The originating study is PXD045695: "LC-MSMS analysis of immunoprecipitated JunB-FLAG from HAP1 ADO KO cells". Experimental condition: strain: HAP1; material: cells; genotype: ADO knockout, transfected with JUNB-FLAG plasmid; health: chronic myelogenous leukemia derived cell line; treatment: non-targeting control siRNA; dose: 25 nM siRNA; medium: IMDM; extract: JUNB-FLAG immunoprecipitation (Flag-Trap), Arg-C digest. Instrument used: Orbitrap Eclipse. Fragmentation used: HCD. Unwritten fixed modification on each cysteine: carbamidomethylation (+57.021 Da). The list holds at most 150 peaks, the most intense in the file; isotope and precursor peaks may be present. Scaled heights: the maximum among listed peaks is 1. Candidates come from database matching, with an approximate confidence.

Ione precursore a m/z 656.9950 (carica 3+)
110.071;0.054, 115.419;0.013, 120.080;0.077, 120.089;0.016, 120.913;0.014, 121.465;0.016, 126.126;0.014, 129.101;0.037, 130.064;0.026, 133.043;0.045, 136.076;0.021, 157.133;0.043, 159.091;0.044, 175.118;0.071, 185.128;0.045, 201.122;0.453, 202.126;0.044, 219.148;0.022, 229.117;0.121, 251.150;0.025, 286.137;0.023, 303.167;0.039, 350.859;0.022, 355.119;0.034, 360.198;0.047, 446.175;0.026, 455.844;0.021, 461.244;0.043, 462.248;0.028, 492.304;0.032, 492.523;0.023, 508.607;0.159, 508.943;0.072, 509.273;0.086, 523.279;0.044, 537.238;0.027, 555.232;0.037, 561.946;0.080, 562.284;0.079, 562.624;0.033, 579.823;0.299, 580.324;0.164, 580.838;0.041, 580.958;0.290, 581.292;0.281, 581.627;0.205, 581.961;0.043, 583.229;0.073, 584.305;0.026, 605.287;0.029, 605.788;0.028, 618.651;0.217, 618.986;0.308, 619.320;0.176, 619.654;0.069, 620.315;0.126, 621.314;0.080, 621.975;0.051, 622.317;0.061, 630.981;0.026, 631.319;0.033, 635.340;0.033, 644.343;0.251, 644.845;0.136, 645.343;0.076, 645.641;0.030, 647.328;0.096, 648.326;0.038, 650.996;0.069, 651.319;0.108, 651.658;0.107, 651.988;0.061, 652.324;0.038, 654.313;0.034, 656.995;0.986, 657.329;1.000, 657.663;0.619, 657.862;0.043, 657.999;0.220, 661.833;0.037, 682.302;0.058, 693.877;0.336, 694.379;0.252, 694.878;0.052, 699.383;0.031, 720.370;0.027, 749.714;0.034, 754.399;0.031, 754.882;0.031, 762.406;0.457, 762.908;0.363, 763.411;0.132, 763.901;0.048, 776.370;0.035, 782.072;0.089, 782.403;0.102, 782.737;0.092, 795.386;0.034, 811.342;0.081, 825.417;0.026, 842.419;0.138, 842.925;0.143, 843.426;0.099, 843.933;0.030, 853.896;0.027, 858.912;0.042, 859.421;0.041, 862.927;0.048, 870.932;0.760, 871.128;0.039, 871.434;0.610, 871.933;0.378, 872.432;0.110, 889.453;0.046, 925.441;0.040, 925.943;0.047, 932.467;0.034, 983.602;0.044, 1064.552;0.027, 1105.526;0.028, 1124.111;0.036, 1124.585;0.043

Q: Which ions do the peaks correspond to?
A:
ion	m/z
precursor+++ isotope	657.329
precursor+++	656.995
y14++	870.932
precursor+++ 2nd isotope	657.663
y14++ isotope	871.434
y12++	762.406
a2	201.122
y14++ 2nd isotope	871.933
y12++ isotope	762.908
y11++	693.877
y15+++ isotope	618.986
y9++	579.823
y14+++	580.958
y14+++ isotope	581.292
y11++ isotope	694.379
y10++	644.343
precursor+++ 3rd isotope	657.999
y15+++	618.651
y14+++ 2nd isotope	581.627
y15+++ 2nd isotope	619.320
y9++ isotope	580.324
y13++ isotope	842.925
y13++	842.419
y10++ isotope	644.845
y12++ 2nd isotope	763.411
b2	229.117
y14++ 3rd isotope	872.432
precursor-NH3+++	651.319
precursor-NH3+++ isotope	651.658
y13++ 2nd isotope	843.426
y5	647.328
b7	811.342
y13+++	561.946
y13+++ isotope	562.284
y10++ 2nd isotope	645.343
b5	583.229
y1	175.118
precursor-H2O+++	650.996
y15+++ 3rd isotope	619.654
precursor-NH3+++ 2nd isotope	651.988
b6	682.302
immonium H	110.071
y11++ 2nd isotope	694.878
y3	360.198
y7	889.453
immonium C(cam)	133.043
a2 isotope	202.126
immonium W	159.091
y8++	523.279
y4	461.244
y14+++ 3rd isotope	581.961
precursor-NH3+++ 3rd isotope	652.324
y5 isotope	648.326
b11++	661.833
a5	555.232
int GCH	355.119
y10-H2O++	635.340
b12++	754.882
y13++ 3rd isotope	843.933
b10++	605.287
y4 isotope	462.248
b10++ isotope	605.788
b4	446.175
b3	286.137

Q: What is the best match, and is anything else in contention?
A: DLGCHVELRELWTGQR 0.99